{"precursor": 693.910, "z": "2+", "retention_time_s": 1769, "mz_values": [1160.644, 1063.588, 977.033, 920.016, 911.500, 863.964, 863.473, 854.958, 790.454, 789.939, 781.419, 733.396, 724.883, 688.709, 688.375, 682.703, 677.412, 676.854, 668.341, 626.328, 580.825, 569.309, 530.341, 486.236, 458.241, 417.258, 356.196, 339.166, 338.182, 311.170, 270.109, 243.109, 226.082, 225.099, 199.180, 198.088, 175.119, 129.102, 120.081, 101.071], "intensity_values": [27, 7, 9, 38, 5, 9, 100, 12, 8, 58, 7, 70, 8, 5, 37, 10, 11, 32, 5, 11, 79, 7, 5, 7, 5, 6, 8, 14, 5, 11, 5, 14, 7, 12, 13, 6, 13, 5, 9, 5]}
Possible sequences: {"IIPGDTLFLGGKR": "99%"}
Modifications: none; Chemical formula: C64H107N17O17; Bonds covered: 6 of 12; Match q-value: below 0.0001; Source protein: CHASE2 domain-containing protein (Amuc_1698, B2UM72); Location: 255-267; Protein's organism: Akkermansia muciniphila
Assignments:
y1: 175.119
y4: 417.258
y5: 530.341
y6: 677.412
y10: 1063.588
y11: 1160.644
y11²⁺: 580.825
a2: 199.180
int(PGD): 270.109
immonium F: 120.081

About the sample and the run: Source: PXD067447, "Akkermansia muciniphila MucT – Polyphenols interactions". This one is from Akkermansia muciniphila ATCC BAA-835. Conditions of this sample: strain: MucT (ATCC BAA-835); material: cells; medium: basal medium; treatment: vehicle control; time: 21 h. Cleavage enzyme: trypsin. Instrument and fragmentation method: Orbitrap Exploris 480, HCD.